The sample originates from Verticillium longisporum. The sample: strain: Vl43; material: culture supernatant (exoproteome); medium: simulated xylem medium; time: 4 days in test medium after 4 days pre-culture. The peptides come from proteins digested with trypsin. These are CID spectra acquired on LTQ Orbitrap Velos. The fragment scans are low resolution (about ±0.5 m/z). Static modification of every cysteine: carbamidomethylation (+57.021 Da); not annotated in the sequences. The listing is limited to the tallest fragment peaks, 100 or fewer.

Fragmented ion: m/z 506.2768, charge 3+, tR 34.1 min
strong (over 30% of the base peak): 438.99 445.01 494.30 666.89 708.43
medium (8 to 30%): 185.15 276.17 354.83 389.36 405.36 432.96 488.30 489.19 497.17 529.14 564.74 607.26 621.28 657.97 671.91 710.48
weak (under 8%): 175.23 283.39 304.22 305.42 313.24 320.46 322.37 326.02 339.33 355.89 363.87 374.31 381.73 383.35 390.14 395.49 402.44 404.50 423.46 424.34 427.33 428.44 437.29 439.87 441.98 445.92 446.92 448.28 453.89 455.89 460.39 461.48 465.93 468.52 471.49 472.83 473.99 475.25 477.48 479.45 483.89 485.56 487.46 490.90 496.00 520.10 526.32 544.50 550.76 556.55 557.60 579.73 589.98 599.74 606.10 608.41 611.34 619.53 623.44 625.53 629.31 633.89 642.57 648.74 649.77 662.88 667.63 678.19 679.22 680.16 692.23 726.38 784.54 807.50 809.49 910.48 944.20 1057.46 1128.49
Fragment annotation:
| m/z | ion |
|---|---|
| 175.23 | y1 +R |
| 276.17 | y2 +T |
| 389.36 | y3 +L |
| 460.39 | y4 +A |
| 607.26 | y5 +M(+15.99) |
| 708.43 | y6 +T |
| 354.83 | y6²⁺ |
| 807.50 | y7 +V |
| 404.50 | y7²⁺ |
| 453.89 | y8²⁺ +V |
| 666.89 | y13²⁺ |
| 185.15 | b2 +LA |
| 339.33 | b4 +PG |
| 611.34 | b7 +GSQ |
| 710.48 | b8 +V |
| 809.49 | b9 +V |
| 405.36 | b9²⁺ |
| 455.89 | b10²⁺ +T |
| 529.14 | b11²⁺ +M(+15.99) |
| 1128.49 | b12 +A |
| 564.74 | b12²⁺ |
| 621.28 | b13²⁺ +L |
| 671.91 | b14²⁺ +T |
| 445.01 | y8-H2O²⁺ |
| 657.97 | y13-H2O²⁺ |
| 446.92 | b10-H2O²⁺ |
| 461.48 | y4+i |
| 608.41 | y5+i |
Candidate: LAPGGSQVVTM(+15.99)ALTR (confidence 99%)
Molecular formula: C64H113N19O21S
Error: +0.4 ppm
Matched intensity: 60%
Neutral mass: 1515.809 Da
Residues whose order the peaks leave open: L1-A2, P3-G4, G5-Q7